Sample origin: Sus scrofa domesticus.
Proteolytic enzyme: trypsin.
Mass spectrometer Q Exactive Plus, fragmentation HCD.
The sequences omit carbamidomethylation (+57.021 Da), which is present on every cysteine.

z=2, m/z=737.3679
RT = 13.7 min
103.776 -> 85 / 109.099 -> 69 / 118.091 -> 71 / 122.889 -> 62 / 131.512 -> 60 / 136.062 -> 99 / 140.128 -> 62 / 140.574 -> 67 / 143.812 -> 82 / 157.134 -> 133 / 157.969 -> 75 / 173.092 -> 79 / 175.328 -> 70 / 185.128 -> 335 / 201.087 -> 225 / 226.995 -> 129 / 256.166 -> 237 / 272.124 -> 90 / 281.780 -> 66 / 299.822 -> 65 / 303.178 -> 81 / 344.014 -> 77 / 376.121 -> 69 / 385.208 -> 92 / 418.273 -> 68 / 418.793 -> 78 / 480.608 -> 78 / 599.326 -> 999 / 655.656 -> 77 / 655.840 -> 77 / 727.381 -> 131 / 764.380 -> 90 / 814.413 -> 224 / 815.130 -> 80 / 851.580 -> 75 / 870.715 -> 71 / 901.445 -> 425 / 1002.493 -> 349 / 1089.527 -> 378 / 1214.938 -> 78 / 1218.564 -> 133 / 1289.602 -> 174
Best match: LAAESTSSQPAQQR (confident, 99%)
Molecular formula: C59H100N20O24
Bond coverage: 9 of 13
Protein's organism: Sus scrofa
Neutral mass: 1472.721 Da
Order not fixed by the main ion series: L1-A2, P10-Q12, Q13-R14
Peak identities: 599.326 [y5]; 901.445 [y8]; 1089.527 [y10]; 1002.493 [y9]; 185.128 [b2]; 256.166 [b3]; 201.087 [internal-AE]; 814.413 [y7]; 1289.602 [y12]; 1218.564 [y11]; 157.134 [a2]; 727.381 [y6]; 385.208 [b4]; 272.124 [internal-AAE]; 303.178 [y2]; 173.092 [internal-AE-CO]